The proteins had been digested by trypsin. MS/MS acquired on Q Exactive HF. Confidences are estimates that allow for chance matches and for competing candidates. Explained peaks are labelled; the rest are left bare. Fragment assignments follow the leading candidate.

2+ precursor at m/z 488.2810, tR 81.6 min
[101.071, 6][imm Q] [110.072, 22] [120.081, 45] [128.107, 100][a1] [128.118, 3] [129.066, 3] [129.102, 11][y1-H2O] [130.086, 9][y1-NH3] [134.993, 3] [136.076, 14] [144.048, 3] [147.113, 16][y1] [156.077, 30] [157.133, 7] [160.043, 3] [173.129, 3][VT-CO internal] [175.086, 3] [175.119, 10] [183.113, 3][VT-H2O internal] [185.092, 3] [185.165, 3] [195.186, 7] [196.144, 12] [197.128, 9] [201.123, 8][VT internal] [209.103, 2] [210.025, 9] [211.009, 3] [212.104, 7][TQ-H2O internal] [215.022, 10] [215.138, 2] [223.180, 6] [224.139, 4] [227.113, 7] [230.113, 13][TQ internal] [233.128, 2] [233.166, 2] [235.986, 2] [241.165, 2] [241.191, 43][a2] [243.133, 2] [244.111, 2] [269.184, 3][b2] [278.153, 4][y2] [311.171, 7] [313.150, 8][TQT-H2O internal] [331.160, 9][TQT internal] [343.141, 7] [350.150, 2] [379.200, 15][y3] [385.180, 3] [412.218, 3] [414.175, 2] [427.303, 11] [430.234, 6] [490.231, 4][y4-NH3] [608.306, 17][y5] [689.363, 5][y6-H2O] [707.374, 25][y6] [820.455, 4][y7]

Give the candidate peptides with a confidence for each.
[+42.0106]-LIVTQTMK
Probability: 99%

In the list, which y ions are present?
y1, y2, y3, y5, y6 and y7.

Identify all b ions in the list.
b2.

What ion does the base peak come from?
The ion observed at m/z 128.107 is a1. It represents the first residue (L), charge 1+, minus CO.